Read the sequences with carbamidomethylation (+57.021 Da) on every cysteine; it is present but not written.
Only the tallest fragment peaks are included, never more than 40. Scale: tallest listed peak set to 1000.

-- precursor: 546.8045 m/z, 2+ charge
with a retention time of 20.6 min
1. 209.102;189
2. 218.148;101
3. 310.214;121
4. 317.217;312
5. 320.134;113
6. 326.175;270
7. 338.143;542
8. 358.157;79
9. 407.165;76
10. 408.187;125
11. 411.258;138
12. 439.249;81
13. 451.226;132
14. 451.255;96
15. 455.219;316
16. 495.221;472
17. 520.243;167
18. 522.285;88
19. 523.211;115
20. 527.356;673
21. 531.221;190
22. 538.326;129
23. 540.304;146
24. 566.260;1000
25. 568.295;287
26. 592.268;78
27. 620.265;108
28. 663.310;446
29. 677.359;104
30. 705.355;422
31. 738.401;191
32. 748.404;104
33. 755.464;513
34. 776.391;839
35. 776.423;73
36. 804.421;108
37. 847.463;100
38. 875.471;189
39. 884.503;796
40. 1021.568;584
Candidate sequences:
1) AHELDPIVAK (almost certain, 99%)
Molecular formula: C49H81N13O15; Theoretical neutral mass: 1091.5975 Da; Precursor mass error: -2.8 ppm; Intensity explained: 68%; Backbone bonds with an ion: 8 of 9; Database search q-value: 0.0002; Protein: Galactokinase (galK, P0A6T4); Residues: 254-263; Taxon: Escherichia coli; Cleavage: one end was not made by the enzyme
Peak labels:
209.10,b2
218.15,y2
310.21,internal PIV
317.22,y3
320.13,b3-H2O
338.14,b3
358.16,internal ELD
451.23,b4
495.22,internal HELD
527.36,y5
566.26,b5
663.31,b6
755.46,y7
776.39,b7
847.46,a8
875.47,b8
884.50,y8
1021.57,y9

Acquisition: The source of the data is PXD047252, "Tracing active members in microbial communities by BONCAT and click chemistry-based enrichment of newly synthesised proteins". The study's record names Saccharomyces cerevisiae and Escherichia coli str. K-12 substr. W3110. Proteolysis was carried out with trypsin. Acquisition was done on Bruker Daltonics timsTOF series.